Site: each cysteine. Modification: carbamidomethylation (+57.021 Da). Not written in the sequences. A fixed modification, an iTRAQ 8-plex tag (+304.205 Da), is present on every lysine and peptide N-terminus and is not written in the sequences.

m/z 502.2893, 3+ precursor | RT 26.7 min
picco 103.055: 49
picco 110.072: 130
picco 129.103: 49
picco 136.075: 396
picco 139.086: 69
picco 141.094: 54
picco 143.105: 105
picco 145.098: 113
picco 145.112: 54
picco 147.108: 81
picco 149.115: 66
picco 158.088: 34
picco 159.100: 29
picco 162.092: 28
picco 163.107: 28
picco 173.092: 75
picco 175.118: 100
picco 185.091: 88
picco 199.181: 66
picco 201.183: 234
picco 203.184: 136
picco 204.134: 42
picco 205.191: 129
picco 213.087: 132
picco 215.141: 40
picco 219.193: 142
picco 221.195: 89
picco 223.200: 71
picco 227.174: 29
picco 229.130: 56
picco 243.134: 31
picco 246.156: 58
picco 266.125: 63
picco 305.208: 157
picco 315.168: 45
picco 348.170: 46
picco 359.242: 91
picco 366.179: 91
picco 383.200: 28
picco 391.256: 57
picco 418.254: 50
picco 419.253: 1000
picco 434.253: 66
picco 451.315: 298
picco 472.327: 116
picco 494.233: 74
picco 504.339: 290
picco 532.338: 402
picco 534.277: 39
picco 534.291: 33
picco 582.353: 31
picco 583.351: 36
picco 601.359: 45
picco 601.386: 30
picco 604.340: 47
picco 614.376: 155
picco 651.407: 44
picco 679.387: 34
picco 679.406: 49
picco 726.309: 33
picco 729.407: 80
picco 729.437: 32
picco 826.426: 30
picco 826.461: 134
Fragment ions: 136.075 -> imm Y, 185.091 -> int PD-CO, 213.087 -> int PD, 391.256 -> a1, 419.253 -> b1, 451.315 -> y1, 504.339 -> a2, 532.338 -> b2, 614.376 -> y2, 651.407 -> a3, 679.406 -> b3, 729.407 -> y3, 826.461 -> y4
What it could be:
1. NLFPDYK [0.99]
Intensity explained: 48% | From protein: Guanine deaminase (GDA, A0ABI7ZYE9) | Location: 253-259 | Species: Felis catus | Precursor neutral mass: 1503.846 Da

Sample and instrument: This sample is of Felis catus origin. The sample: time: 7 days post-infection. The proteins were cleaved with trypsin. Instrument for these spectra: TripleTOF 5600.